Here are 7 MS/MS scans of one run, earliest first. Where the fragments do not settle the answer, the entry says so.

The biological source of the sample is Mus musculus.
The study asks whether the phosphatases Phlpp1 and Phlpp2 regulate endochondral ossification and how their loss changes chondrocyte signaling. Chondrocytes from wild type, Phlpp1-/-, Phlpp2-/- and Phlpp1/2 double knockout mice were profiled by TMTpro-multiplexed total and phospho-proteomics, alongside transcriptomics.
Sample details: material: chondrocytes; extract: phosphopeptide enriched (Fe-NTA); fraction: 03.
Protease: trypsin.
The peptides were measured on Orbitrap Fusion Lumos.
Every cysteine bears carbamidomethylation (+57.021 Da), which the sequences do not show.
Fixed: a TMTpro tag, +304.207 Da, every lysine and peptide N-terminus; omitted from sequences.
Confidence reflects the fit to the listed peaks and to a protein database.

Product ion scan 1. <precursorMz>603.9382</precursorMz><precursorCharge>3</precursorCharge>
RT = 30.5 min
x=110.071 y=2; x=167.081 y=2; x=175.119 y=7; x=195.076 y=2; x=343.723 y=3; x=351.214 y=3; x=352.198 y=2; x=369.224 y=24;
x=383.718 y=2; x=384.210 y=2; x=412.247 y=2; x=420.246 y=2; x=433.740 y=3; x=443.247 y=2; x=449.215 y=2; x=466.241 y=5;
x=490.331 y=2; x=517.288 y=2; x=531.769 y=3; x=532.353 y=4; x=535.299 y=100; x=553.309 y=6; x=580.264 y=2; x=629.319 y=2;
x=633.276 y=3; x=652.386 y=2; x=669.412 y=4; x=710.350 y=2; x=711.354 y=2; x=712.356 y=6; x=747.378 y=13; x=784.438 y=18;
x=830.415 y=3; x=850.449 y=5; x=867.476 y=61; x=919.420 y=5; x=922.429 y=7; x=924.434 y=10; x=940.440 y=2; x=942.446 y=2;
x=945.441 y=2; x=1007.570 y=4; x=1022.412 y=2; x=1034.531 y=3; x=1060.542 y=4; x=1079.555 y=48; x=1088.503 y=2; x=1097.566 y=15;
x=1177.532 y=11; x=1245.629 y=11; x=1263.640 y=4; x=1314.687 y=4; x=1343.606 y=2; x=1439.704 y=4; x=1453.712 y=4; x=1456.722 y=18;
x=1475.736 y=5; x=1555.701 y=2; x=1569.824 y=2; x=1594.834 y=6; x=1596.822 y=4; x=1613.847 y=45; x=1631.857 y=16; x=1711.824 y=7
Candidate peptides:
  ARHDT[Phospho]PDPS[Phospho]PPR: confident
Organism: Mus musculus
Fragment matches: imm H at 110.07 | y1 at 175.12 | y3-H2O at 351.21 | y3-NH3 at 352.20 | y3 at 369.22 | b4-H2O++ at 383.72 | b4-NH3++ at 384.21 | b2 at 532.35 | y5-H3PO4 at 535.30 | b7-H2O++ at 580.26 | y5 at 633.28 | b3-NH3 at 652.39 | b3 at 669.41 | y7-H3PO4 at 747.38 | b4 at 784.44 | b5-H3PO4 at 867.48 | b7-H3PO4 at 1079.56 | b7 at 1177.53 | b9-H3PO4 at 1343.61

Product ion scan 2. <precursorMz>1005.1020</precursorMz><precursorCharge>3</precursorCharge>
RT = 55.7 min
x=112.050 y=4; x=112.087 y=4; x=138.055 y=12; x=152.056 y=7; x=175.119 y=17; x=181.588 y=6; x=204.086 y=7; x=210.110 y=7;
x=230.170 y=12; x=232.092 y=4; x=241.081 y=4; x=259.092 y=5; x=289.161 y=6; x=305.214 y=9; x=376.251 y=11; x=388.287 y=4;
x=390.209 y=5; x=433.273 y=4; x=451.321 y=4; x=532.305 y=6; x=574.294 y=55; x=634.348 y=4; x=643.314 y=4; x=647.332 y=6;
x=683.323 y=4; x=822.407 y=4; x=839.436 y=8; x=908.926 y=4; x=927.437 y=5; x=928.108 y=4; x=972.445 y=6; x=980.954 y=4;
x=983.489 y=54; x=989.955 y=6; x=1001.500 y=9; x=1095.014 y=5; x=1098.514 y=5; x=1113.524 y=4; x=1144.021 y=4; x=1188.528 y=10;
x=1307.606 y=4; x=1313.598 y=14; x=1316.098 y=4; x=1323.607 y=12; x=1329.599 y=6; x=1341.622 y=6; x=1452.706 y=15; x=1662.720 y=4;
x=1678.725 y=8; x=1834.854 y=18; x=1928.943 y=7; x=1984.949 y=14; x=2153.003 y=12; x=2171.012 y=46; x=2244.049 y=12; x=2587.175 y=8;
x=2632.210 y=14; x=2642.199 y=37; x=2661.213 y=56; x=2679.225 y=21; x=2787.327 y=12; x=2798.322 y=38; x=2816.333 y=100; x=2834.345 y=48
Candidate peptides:
  ASS[Phospho]DGEGTMSRPASVDGSPVS[Phospho]PSTNR: possible
  AS[Phospho]SDGEGTMSRPASVDGSPVS[Phospho]PSTNR: unlikely
Organism: Mus musculus
Fragment matches for the leading candidate: imm R-NH3 at 112.09 | y1 at 175.12 | y2 at 289.16 | tag ion at 305.21 | b1 at 376.25 | y3 at 390.21 | b3-H3PO4 at 532.31 | y5 at 574.29 | y6-H3PO4 at 643.31 | b4-H3PO4 at 647.33 | b11-H3PO4++ at 683.32 | y8-H3PO4 at 839.44 | prec-H3PO4+++ at 972.45 | y10-H3PO4 at 983.49 | b18-H3PO4++ at 989.96 | y11-H3PO4 at 1098.51 | y15-H3PO4 at 1452.71 | b16-H3PO4 at 1834.85 | y20-H3PO4 at 1984.95 | y22-H3PO4 at 2171.01

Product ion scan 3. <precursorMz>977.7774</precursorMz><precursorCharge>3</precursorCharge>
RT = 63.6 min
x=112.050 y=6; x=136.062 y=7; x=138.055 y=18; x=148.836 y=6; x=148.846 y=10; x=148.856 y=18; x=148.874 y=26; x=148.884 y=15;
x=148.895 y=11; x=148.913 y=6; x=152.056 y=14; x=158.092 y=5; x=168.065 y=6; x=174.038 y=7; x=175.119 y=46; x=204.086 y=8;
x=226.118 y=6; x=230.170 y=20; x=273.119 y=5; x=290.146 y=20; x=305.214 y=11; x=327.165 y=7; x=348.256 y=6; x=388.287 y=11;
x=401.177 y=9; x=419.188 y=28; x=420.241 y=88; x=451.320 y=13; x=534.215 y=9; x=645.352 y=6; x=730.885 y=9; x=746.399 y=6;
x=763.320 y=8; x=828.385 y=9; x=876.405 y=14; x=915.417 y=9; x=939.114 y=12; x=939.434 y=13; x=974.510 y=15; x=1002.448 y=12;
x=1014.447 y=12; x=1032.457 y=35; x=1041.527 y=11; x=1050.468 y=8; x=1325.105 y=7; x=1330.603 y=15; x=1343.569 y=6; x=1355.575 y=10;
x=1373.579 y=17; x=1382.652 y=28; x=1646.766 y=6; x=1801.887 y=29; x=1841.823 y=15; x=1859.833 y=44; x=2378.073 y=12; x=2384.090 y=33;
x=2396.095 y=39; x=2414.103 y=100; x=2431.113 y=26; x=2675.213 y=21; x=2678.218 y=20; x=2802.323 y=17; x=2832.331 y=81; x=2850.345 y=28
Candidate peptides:
  DPQTLDSSVGRPEDSS[Phospho]LTQDEDR: likely
  DPQTLDSSVGRPEDS[Phospho]SLTQDEDR: unlikely
Organism: Mus musculus
Fragment matches for the leading candidate: y1-NH3 at 158.09 | y1 at 175.12 | int(PQ) at 226.12 | y2-NH3 at 273.12 | y2 at 290.15 | tag ion at 305.21 | int(PQT) at 327.17 | y3-H2O at 401.18 | y3 at 419.19 | b1 at 420.24 | y4 at 534.22 | b3 at 645.35 | b11++ at 730.89 | b4 at 746.40 | y6 at 763.32 | y7 at 876.41 | b6 at 974.51 | y9-H3PO4 at 1032.46 | y12-H3PO4 at 1373.58 | b14 at 1801.89 | y17-H3PO4 at 1859.83 | y22-H3PO4 at 2414.10

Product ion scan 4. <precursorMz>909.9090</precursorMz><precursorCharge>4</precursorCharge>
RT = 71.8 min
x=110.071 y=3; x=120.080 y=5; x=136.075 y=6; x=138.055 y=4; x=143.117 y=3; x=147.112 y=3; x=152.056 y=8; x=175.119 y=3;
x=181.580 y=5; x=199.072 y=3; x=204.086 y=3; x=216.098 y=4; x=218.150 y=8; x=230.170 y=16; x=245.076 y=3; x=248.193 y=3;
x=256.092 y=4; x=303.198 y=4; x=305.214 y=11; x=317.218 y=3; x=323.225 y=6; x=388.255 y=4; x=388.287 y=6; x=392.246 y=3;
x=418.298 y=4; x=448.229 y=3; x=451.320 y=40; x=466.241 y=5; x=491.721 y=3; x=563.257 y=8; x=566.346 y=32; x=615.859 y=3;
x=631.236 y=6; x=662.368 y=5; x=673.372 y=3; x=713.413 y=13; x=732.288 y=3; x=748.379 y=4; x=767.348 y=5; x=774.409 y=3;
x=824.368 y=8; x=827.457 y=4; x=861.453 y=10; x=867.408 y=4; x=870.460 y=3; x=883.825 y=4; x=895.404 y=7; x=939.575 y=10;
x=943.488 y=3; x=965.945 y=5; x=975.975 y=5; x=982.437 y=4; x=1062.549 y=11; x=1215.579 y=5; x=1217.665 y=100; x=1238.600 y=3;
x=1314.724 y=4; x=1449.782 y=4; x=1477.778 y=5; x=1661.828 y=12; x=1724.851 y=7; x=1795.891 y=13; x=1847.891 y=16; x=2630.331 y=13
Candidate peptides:
  SKDYDPYS[Phospho]DGETCSQGSEDNFDK: likely
  SKDYDPYSDGETCS[Phospho]QGSEDNFDK: unlikely
  SKDYDPYSDGET[Phospho]CSQGSEDNFDK: unlikely
Organism: Mus musculus
Fragment matches for the leading candidate: imm F at 120.08 | imm Y at 136.08 | int(SQ) at 216.10 | int(ED) at 245.08 | tag ion at 305.21 | b1 at 392.25 | y1 at 451.32 | y2 at 566.35 | y3 at 713.41 | y4 at 827.46 | b3 at 939.58 | y8 at 1215.58 | b5 at 1217.67 | b6 at 1314.72 | a7 at 1449.78 | b7 at 1477.78 | b9-H3PO4 at 1661.83 | b11-H3PO4 at 1847.89

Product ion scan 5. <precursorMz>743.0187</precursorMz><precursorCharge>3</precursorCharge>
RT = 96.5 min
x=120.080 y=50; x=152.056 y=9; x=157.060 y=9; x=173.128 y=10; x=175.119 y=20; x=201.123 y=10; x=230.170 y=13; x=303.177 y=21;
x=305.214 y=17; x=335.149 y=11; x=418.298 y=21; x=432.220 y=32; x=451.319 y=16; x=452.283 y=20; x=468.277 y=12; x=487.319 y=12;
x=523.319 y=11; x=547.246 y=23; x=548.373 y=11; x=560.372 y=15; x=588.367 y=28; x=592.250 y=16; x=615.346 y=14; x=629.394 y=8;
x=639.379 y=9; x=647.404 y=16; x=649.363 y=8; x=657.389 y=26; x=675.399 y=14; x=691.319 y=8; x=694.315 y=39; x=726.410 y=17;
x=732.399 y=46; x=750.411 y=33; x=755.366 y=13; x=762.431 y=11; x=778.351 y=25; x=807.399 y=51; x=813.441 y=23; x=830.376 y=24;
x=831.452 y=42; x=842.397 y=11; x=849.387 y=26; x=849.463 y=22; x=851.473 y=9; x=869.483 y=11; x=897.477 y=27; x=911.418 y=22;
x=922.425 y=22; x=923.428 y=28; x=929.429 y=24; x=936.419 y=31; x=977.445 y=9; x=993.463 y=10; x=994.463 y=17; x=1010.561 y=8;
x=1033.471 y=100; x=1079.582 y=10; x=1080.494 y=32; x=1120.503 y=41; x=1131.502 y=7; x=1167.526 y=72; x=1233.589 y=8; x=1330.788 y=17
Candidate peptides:
  LS[Phospho]TSSSISSADLFDEQR: probable
  LST[Phospho]SSSISSADLFDEQR: unlikely
Organism: Mus musculus
Fragment matches for the leading candidate: imm F at 120.08 | y1 at 175.12 | y2 at 303.18 | tag ion at 305.21 | b1 at 418.30 | y3 at 432.22 | b2-H3PO4 at 487.32 | y4 at 547.25 | b3-H3PO4 at 588.37 | b4-H3PO4 at 675.40 | y5 at 694.32 | b4-H2O at 755.37 | b5-H3PO4 at 762.43 | y6 at 807.40 | b5-H2O at 842.40 | b6-H3PO4 at 849.46 | y7 at 922.43 | b6-H2O at 929.43 | y8 at 993.46 | y9 at 1080.49 | y10 at 1167.53

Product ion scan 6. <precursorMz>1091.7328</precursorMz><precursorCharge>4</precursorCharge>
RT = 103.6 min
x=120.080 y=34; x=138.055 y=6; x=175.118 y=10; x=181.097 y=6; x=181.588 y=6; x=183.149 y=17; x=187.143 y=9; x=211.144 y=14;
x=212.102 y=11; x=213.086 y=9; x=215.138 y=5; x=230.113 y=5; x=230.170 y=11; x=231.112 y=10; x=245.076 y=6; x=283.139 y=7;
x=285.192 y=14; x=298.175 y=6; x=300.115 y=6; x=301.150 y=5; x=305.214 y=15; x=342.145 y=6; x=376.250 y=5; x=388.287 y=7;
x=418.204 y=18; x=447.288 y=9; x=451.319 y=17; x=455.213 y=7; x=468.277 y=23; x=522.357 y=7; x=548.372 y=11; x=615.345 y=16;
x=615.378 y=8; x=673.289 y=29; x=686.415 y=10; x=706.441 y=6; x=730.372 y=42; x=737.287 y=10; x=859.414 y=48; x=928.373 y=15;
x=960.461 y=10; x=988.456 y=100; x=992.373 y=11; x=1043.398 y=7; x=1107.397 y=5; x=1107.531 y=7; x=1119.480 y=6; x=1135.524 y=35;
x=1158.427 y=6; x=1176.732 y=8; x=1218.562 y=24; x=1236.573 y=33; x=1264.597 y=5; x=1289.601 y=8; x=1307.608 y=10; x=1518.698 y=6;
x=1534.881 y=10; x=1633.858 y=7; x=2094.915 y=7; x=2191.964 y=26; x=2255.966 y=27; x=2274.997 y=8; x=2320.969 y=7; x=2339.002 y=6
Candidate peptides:
  YFDEEFTAQTITIT[Phospho]PPEKYDDDGM[Oxidation]DGM[Oxidation]DNER: possible
  YFDEEFTAQT[Phospho]ITITPPEKYDDDGM[Oxidation]DGM[Oxidation]DNER: unlikely
  YFDEEFTAQTIT[Phospho]ITPPEKYDDDGM[Oxidation]DGM[Oxidation]DNER: unlikely
  YFDEEFTAQTITITPPEKY[Phospho]DDDGM[Oxidation]DGM[Oxidation]DNER: unlikely
Organism: Mus musculus
Fragment matches for the leading candidate: imm F at 120.08 | y1 at 175.12 | int(TI-CO) at 187.14 | int(QT-H2O) at 212.10 | int(TI) at 215.14 | int(QT) at 230.11 | int(DE) at 245.08 | int(TAQ-H2O) at 283.14 | int(TAQ) at 301.15 | tag ion at 305.21 | y3 at 418.20 | b1 at 468.28 | b2 at 615.35 | y6-CH4SO at 673.29 | b3 at 730.37 | y6 at 737.29 | b4 at 859.41 | a5 at 960.46 | b5 at 988.46 | y9-CH4SO at 992.37 | y10-CH4SO at 1107.40 | a6 at 1107.53 | b6 at 1135.52 | b7-H2O at 1218.56 | b7 at 1236.57 | b8-H2O at 1289.60 | b8 at 1307.61 | b10-H2O at 1518.70 | y17-CH4SO at 2255.97

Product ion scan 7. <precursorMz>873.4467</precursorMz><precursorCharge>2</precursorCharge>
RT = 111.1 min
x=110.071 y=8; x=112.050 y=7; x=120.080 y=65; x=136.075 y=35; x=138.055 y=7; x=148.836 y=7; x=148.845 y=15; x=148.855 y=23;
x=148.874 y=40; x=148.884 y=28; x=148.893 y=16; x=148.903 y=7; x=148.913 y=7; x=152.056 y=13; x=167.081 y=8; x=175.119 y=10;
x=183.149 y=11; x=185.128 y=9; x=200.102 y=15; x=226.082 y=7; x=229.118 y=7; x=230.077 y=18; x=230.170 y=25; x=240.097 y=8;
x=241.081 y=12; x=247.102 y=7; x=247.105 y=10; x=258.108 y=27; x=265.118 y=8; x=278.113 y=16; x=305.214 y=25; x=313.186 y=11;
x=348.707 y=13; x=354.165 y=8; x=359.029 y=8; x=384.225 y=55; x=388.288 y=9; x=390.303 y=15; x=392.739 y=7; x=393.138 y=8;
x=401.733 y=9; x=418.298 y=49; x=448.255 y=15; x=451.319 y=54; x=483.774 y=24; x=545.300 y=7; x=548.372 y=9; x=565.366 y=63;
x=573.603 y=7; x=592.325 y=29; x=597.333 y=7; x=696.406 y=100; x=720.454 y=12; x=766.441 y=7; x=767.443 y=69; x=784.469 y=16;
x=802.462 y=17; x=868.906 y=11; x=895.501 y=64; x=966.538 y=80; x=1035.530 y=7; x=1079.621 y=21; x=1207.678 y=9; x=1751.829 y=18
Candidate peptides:
  LFMAQALQEYNN: confident
Fragment matches: imm F at 120.08 | imm Y at 136.08 | int(AL) at 185.13 | int(AQ) at 200.10 | y2-NH3 at 230.08 | int(QE-H2O) at 240.10 | y2 at 247.10 | int(QE) at 258.11 | int(YN) at 278.11 | tag ion at 305.21 | int(QAL) at 313.19 | int(AQAL) at 384.23 | a1 at 390.30 | y3-NH3 at 393.14 | b1 at 418.30 | b2 at 565.37 | b3 at 696.41 | b4 at 767.44 | b5 at 895.50 | b6 at 966.54 | b7 at 1079.62 | b8 at 1207.68